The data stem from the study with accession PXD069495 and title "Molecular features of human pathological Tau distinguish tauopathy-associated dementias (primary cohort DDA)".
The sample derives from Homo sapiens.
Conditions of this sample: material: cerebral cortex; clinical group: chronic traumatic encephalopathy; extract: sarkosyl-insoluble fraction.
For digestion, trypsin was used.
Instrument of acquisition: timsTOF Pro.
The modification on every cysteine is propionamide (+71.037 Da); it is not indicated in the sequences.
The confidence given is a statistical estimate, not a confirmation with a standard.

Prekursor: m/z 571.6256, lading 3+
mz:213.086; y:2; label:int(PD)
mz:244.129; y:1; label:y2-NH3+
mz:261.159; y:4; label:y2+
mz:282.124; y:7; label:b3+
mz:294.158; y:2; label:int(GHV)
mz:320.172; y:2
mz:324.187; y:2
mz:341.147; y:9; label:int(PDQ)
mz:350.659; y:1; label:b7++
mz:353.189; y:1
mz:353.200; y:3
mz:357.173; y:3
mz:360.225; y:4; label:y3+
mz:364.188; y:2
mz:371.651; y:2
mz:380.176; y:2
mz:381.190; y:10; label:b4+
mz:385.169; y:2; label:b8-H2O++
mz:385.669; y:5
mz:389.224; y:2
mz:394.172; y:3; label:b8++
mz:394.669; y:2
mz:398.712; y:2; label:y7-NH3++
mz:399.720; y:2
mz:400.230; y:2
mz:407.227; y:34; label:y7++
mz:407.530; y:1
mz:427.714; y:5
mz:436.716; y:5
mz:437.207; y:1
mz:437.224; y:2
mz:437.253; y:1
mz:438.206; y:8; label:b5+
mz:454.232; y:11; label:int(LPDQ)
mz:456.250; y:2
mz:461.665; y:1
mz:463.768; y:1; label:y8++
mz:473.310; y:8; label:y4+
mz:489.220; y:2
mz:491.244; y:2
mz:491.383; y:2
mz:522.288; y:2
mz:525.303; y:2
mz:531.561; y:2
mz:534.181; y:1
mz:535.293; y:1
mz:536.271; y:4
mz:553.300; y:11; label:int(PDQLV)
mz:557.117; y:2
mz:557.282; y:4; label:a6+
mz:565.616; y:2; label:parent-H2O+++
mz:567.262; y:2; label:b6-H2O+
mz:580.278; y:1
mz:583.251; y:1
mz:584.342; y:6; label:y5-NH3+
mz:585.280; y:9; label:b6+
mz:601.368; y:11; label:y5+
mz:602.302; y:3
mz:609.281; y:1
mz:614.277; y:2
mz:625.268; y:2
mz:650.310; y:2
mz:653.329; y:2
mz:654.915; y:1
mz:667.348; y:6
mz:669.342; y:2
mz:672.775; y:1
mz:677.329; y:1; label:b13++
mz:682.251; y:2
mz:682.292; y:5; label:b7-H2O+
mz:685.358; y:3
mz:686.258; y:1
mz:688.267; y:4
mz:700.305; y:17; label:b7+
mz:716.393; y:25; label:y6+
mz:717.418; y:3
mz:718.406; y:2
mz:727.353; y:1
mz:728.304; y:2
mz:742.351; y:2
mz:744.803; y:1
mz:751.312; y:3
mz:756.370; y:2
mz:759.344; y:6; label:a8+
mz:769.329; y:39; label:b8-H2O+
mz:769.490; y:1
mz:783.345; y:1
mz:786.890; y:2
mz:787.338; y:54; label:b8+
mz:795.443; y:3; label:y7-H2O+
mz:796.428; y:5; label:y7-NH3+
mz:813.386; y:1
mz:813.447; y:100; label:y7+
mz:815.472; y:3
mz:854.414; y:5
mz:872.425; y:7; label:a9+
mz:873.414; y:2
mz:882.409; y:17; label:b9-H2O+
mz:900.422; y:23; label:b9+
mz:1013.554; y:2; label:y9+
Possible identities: {"SGHVGFDSLPDQLVNK": "99%"}
Chemical formula: C75H117N21O25
Precursor mass error: +1.2 ppm
Source protein: Septin-11 (SEPTIN11, Q9NVA2)
Position in protein: 19-34